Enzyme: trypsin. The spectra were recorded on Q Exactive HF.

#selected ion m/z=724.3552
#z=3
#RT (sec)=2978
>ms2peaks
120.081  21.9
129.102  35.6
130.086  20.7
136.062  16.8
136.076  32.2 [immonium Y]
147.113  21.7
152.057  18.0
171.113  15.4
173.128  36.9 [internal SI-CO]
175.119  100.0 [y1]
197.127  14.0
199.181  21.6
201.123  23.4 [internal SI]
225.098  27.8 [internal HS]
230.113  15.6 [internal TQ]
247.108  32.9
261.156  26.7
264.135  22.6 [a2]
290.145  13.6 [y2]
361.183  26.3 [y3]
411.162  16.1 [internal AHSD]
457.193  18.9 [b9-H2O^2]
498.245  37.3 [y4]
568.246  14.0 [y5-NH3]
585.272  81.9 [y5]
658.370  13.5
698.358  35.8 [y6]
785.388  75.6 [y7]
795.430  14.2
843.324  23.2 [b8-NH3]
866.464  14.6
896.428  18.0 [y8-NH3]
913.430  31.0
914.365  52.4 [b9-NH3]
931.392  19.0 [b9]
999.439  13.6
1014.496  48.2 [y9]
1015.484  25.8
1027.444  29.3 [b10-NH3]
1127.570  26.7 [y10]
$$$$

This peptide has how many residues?
Number of residues: 20.

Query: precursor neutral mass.
Evaluating 3 × (m/z − 1.00728) gives 2170.044 Da.

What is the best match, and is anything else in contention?
QYGTAHSDAILTQSISHADR
Posterior probability: 0.99

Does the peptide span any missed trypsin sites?
Zero.